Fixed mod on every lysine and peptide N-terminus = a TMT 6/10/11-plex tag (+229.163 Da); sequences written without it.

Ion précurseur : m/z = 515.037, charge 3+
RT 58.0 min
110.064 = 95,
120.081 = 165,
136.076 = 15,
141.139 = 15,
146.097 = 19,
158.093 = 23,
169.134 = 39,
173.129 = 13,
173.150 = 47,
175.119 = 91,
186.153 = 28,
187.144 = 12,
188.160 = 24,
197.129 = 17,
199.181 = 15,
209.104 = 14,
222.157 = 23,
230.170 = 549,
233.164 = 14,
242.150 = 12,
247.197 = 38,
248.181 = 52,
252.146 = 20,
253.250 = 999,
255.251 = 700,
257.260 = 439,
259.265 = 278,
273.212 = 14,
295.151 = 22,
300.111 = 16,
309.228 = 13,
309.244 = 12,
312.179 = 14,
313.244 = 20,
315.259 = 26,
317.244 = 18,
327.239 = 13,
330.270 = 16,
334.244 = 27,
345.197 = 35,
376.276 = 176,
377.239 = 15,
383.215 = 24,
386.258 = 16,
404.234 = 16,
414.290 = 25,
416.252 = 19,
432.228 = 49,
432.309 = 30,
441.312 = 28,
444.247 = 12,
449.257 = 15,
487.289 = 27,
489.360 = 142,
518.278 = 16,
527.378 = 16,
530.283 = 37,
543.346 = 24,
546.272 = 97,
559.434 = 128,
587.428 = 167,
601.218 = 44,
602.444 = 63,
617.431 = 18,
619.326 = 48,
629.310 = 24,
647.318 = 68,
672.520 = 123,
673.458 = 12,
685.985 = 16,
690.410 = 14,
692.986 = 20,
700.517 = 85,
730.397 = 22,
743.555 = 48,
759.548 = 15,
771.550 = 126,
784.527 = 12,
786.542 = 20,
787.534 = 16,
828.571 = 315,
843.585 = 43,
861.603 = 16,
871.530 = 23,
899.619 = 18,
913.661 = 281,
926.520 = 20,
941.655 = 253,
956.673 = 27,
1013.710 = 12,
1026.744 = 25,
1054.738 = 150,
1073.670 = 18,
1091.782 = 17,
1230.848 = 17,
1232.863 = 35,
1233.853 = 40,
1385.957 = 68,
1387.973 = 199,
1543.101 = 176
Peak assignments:
230.170	whole tag
828.571	b4
913.661	a5
941.655	b5
376.276	y1
1543.101	precursor
587.428	b1
1054.738	b6
489.360	y2
559.434	a1
771.550	b3
672.520	a2
700.517	b2
602.444	y3
743.555	a3
843.585	y6
956.673	y7
1026.744	a6
242.150	int LAG
Leading candidate: KLAGLILK (firm, 99%)
Monoisotopic mass: 1542.0841 Da; Share of listed intensity explained: 38%; Observed mass: 1542.089 Da

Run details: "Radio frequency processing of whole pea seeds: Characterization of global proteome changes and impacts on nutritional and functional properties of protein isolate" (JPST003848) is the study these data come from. The material is from Lathyrus oleraceus subsp. oleraceus. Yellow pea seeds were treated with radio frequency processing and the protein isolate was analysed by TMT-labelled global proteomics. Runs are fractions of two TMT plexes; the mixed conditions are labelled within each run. Conditions of this sample: material: seed protein isolate. Cleaved with trypsin. Acquisition was done on Q Exactive.